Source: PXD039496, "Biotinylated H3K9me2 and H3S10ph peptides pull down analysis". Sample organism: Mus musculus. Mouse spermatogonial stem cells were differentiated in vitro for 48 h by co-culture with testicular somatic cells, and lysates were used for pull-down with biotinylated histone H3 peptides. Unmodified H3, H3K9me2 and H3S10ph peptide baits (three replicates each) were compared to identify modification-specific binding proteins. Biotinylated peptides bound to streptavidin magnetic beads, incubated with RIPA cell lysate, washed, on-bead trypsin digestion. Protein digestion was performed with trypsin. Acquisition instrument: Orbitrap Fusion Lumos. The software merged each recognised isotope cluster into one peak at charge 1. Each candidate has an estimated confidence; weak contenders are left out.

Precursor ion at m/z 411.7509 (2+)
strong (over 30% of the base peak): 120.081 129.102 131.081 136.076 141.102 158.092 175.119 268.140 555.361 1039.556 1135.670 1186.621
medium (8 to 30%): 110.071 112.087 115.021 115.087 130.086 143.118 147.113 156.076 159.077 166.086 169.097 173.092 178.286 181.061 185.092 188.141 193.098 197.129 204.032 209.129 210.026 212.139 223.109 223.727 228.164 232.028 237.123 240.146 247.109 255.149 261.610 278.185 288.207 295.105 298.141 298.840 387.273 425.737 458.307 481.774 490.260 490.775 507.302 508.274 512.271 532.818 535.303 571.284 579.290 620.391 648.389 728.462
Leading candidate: (-17.03)-QRPAVIR
Estimated probability: 0.98
PTMs: cyclisation to pyroglutamate on the N-terminus
Chemical formula: C36H63N13O9
Error: +0.1 ppm
Share of listed intensity explained: 26%
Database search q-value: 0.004
Source protein: MKIAA0187 protein (Bms1, Q6ZQH0)
Taxon: Mus musculus
Stretches of unproven order: Q1-R2
Fragment matches: immonium R-NH3 at 112.087, y1-NH3 at 158.092, y1 at 175.119, a2 at 240.146, b2 at 268.140, y5++ at 278.185, y2 at 288.207, y3 at 387.273, y4 at 458.307, a5 at 507.302, b5 at 535.303, y5 at 555.361, a6 at 620.391, b6 at 648.389